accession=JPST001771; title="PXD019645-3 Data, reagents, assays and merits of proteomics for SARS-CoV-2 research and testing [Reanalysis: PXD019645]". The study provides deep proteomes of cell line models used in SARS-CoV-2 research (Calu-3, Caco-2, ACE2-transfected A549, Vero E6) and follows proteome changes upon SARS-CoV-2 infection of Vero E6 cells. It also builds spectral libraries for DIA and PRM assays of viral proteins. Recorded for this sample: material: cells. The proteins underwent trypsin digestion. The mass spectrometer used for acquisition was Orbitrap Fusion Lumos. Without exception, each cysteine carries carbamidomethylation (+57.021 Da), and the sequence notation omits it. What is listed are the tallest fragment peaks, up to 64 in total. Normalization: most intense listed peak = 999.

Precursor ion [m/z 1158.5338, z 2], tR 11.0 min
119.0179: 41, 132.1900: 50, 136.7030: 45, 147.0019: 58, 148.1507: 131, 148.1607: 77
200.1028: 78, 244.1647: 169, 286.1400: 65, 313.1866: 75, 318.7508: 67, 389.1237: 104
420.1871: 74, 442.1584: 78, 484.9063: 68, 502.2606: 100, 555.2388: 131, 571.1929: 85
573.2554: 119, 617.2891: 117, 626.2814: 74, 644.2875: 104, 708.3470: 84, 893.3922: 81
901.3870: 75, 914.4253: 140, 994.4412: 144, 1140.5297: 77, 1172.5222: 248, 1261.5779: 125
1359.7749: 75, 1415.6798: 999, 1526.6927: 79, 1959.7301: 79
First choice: ATDGDLAQEPGPGLTFEDSGNPK - highly likely
Formula: C98H150N26O39; Share of listed intensity explained: 62%; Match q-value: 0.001; Order taken from the database: A1-L6, Q8-E9, P10-L14, F16-E17, S19-N21, P22-K23
Fragment annotation:
  1415.68 y14
  244.16 y2
  994.44 y9
  555.24 b6-H2O
  573.26 b6
  617.29 y6
  644.29 b7
  502.26 y5
  708.35 y14^2
  893.39 y8
  1526.69 y15-H2O
  200.10 internal AQ
  442.16 b5-H2O
  313.19 internal LAQ
  901.39 b9
  626.28 b7-H2O
  286.14 internal GDL